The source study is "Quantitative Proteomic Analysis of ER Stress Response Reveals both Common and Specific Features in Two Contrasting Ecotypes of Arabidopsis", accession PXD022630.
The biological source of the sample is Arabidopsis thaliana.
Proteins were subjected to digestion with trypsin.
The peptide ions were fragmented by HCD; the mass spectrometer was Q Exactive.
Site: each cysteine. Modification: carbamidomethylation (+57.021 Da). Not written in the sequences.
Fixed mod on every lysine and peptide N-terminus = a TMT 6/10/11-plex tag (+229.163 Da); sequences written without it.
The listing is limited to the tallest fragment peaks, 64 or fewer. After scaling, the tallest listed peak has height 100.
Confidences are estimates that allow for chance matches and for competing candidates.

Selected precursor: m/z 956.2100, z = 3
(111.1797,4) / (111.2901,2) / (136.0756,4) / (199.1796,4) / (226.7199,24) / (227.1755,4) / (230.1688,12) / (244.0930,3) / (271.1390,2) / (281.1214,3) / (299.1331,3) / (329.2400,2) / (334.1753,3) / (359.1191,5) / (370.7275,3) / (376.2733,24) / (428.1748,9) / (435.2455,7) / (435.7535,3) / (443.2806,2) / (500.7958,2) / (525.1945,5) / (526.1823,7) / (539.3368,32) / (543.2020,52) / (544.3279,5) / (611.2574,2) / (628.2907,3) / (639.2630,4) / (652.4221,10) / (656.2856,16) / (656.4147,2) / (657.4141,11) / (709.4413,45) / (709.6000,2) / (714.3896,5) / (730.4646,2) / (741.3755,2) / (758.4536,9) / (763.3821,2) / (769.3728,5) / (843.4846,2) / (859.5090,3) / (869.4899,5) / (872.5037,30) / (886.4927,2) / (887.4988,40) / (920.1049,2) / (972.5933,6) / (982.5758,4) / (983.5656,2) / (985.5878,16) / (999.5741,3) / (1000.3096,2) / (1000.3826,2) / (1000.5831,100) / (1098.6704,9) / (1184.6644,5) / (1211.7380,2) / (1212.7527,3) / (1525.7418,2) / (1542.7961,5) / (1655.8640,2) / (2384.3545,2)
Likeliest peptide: VNTLTELPSNEDLLILYGLYK
Estimated confidence: confident, 99%
Could also be: none
Modified residues: only the fixed ones; Precursor error: -2.2 ppm; Explained intensity: 82%; Neutral mass: 2865.608 Da
Annotation:
(111.1797,4) unknown / (111.2901,2) unknown / (136.0756,4) imm(Y) / (199.1796,4) internal-LL-CO / (226.7199,24) unknown / (227.1755,4) internal-LL / (230.1688,12) cleaved tag / (244.0930,3) internal-NE / (271.1390,2) unknown / (281.1214,3) internal-PSN-H2O / (299.1331,3) internal-PSN / (329.2400,2) b1 / (334.1753,3) internal-LYG / (359.1191,5) internal-NED / (370.7275,3) unknown / (376.2733,24) y1 / (428.1748,9) internal-PSNE / (435.2455,7) unknown / (435.7535,3) unknown / (443.2806,2) b2 / (500.7958,2) unknown / (525.1945,5) unknown / (526.1823,7) unknown / (539.3368,32) y2 / (543.2020,52) internal-PSNED / (544.3279,5) b3 / (611.2574,2) unknown / (628.2907,3) unknown / (639.2630,4) unknown / (652.4221,10) y3 / (656.2856,16) internal-PSNEDL / (656.4147,2) unknown / (657.4141,11) b4 / (709.4413,45) y4 / (709.6000,2) unknown / (714.3896,5) unknown / (730.4646,2) a5 / (741.3755,2) unknown / (758.4536,9) b5 / (763.3821,2) unknown / (769.3728,5) unknown / (843.4846,2) unknown / (859.5090,3) a6 / (869.4899,5) b6-H2O / (872.5037,30) y5 / (886.4927,2) unknown / (887.4988,40) b6 / (920.1049,2) unknown / (972.5933,6) a7 / (982.5758,4) b7-H2O / (983.5656,2) b7-NH3 / (985.5878,16) y6 / (999.5741,3) unknown / (1000.3096,2) unknown / (1000.3826,2) unknown / (1000.5831,100) b7 / (1098.6704,9) y7 / (1184.6644,5) b9 / (1211.7380,2) unknown / (1212.7527,3) unknown / (1525.7418,2) b12-NH3 / (1542.7961,5) b12 / (1655.8640,2) b13 / (2384.3545,2) unknown